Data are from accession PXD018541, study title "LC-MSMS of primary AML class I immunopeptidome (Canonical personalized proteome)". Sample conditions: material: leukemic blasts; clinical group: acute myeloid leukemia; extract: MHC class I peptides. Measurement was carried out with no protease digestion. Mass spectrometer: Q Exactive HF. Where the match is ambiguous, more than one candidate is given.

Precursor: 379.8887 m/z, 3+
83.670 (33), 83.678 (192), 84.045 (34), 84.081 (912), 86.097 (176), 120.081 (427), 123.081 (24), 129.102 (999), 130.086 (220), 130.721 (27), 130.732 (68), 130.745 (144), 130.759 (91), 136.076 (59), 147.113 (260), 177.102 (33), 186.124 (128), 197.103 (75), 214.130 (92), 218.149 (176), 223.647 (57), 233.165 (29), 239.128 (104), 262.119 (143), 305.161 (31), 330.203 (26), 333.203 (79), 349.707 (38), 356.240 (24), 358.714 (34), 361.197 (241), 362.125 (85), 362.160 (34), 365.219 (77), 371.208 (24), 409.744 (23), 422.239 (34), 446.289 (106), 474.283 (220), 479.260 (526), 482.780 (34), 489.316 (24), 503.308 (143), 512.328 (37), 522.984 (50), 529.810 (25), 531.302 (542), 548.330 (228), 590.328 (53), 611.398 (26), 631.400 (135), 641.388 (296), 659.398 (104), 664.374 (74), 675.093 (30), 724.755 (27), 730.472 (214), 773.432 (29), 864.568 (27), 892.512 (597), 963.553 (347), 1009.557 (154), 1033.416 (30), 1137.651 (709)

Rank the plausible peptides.
GRFLGKGGFAK
How sure: 99%

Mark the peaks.
m/z 84.08: Imm-K-NH3
m/z 86.10: Imm-L/I
m/z 120.08: Imm-F
m/z 129.10: y1-H2O
m/z 130.09: y1-NH3
m/z 147.11: y1
m/z 197.10: b2-NH3
m/z 214.13: b2
m/z 218.15: y2
m/z 262.12: int GGF
m/z 330.20: b6++
m/z 333.20: a3
m/z 349.71: b7-H2O++
m/z 358.71: b7++
m/z 361.20: b3
m/z 365.22: y3
m/z 422.24: y4
m/z 446.29: a4
m/z 474.28: b4
m/z 479.26: y5
m/z 503.31: a5
m/z 531.30: b5
m/z 590.33: y6-NH3
m/z 631.40: a6
m/z 641.39: b6-H2O
m/z 659.40: b6
m/z 664.37: y7
m/z 1137.65: precursor

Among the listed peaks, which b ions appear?
b2, b3, b4, b5, b6 and b7.

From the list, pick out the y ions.
y1, y2, y3, y4, y5 and y7.

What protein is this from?
Serine/threonine-protein kinase PLK1 (PLK1, P53350), residues 56 to 66.